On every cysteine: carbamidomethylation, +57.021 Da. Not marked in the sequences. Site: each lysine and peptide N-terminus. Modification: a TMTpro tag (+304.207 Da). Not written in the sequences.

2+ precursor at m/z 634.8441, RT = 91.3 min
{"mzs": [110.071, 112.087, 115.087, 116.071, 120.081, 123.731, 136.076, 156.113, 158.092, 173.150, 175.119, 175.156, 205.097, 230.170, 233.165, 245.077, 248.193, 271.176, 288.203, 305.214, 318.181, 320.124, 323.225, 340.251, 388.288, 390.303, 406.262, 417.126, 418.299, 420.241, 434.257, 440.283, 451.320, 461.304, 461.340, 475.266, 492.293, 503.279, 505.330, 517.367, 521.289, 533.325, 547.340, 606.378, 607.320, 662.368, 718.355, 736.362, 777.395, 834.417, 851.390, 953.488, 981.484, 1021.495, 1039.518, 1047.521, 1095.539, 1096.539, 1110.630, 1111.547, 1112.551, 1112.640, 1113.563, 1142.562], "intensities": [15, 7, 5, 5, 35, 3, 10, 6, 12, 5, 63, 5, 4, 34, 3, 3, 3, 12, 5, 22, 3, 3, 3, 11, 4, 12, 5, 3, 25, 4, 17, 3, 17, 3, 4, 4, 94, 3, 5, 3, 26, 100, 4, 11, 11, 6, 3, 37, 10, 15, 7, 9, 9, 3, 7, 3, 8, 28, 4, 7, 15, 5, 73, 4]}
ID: LDEDGFLR 99%
Modified residues: only the fixed ones; Chemical formula: C50[13C]7H90N12[15N]2O18; Bond coverage: 7 of 7; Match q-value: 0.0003; Protein match: Teneurin-3 (TENM3, Q9P273); Position in protein: 2191-2198; Protein's organism: Homo sapiens; Measured neutral mass: 1267.674 Da; Residues the ladder does not order: none
What each peak is: immonium R-NH3 at 112.087; immonium F at 120.081; y1-NH3 at 158.092; y1 at 175.119; internal-GF at 205.097; internal-DE at 245.077; y2-NH3 at 271.176; y2 at 288.203; whole tag at 305.214; internal-GFL at 318.181; internal-DGF at 320.124; a1 at 390.303; internal-DEDG at 417.126; b1 at 418.299; y4-NH3 at 475.266; y4 at 492.293; a2 at 505.330; b2 at 533.325; y5 at 607.320; b3 at 662.368; y6-H2O at 718.355; y6 at 736.362; b4 at 777.395; b5 at 834.417; y7 at 851.390; a6 at 953.488; b6 at 981.484

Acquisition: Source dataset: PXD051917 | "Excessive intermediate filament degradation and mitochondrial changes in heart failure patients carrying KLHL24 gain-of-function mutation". Sample from Homo sapiens. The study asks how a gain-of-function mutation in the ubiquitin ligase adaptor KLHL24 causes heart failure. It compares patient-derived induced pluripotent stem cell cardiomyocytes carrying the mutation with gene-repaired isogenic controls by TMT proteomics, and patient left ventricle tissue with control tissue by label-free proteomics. The proteins had been digested by trypsin. Spectra were acquired by HCD fragmentation; the instrument was Orbitrap Exploris 480.